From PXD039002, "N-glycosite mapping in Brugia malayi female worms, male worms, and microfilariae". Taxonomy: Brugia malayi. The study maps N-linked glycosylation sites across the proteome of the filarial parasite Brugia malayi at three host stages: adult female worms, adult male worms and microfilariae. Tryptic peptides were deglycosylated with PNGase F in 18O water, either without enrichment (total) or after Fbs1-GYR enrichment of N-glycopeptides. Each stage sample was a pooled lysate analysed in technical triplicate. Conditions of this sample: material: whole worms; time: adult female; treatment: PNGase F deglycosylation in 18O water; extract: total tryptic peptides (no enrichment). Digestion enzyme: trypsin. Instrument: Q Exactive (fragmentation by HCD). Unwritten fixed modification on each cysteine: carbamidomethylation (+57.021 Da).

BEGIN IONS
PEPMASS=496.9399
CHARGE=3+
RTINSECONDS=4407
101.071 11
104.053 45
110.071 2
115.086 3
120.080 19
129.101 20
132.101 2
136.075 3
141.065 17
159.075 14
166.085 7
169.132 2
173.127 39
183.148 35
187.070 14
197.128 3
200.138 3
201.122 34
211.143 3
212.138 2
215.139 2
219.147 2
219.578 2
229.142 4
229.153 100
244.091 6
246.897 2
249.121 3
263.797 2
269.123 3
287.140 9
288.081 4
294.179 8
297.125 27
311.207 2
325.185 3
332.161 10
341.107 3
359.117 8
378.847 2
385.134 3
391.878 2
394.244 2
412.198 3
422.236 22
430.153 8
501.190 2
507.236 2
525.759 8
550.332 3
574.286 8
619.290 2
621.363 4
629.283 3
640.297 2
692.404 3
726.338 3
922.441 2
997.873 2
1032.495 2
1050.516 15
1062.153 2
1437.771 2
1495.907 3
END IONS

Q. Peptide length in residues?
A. Number of residues: 15.

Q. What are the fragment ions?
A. imm Q 101.071; y1 132.101; a2 159.075; b2 187.070; y2-H2O 211.143; y2 229.153; b3 244.091; DGD internal 288.081; PPV internal 294.179; PVQ internal 325.185; b4-H2O 341.107; b4 359.117; AKPP internal 394.244; b9 2+ 412.198; PPVQ internal 422.236; b5 430.153; b6 501.190; b11 2+ 525.759; b12 2+ 574.286; b7 629.283; b8 726.338; b11-H2O 1032.495; b11 1050.516

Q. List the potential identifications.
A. ADGDAAKPPVQPIPL 99%

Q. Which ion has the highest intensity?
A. Peak m/z 229.153 -> y2: the last 2 residues (PL), charge 1+.